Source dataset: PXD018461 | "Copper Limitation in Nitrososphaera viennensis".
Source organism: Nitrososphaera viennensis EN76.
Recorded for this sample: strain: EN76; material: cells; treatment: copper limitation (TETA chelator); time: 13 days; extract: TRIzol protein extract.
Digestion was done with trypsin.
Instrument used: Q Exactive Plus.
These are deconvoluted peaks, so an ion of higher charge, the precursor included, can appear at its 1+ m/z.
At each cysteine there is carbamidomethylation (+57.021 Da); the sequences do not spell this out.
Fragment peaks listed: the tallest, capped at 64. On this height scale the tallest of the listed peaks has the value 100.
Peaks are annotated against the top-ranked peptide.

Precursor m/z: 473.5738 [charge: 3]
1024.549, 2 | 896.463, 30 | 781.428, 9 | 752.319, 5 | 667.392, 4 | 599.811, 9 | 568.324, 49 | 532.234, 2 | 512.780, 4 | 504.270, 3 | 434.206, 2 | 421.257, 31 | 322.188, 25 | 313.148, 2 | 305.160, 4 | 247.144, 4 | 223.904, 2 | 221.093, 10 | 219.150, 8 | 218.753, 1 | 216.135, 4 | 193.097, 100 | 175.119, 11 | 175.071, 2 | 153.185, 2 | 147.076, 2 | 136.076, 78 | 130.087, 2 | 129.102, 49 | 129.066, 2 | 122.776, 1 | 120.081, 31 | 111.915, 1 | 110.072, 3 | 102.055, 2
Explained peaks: y1 +R = 175.119 | y2 +F = 322.188 | y3 +V = 421.257 | y4 +F = 568.324 | y5 +V = 667.392 | y6 +N = 781.428 | y7 +D = 896.463 | y8 +K = 1024.549 | y8 2+ = 512.780 | y10 2+ +SS = 599.811 | b2 +GY = 221.093 | b7 = 752.319 | y2-NH3 = 305.160 | y8-NH3 2+ = 504.270 | a2 = 193.097 | int SS-CO = 147.076 | int SS = 175.071 | int SK = 216.135 | int VF-CO = 219.150 | int VF = 247.144 | imm. F = 120.081 | imm. Y = 136.076
Possible sequences:
* GYSSKDNVFVFR, probability 99%
PTMs: none
Molecular formula: C65H95N17O19
Mass error: +0.4 ppm
Backbone bonds with an ion: 9 of 11
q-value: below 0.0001
Taxon: Nitrososphaera viennensis
Order taken from the database: G1-Y2